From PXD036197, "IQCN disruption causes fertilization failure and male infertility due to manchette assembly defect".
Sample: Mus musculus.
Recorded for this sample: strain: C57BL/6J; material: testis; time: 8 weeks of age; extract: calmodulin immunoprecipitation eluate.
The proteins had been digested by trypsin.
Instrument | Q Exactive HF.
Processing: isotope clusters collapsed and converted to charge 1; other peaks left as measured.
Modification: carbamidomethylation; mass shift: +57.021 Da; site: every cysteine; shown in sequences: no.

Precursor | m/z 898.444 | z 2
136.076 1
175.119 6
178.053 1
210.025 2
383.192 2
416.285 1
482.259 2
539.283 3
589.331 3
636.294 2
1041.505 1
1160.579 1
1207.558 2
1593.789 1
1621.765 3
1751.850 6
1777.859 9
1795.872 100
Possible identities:
1. ATLQAEQLSNELATER + a sodium ion in place of a proton (+21.982 Da) (site open): 40%
2. something unlisted: 60%
Fragment ions: 175.12 is y1, 589.33 is y5, 636.29 is b6, 1160.58 is y10, 1207.56 is b11, 1621.77 is b15, 1795.87 is precursor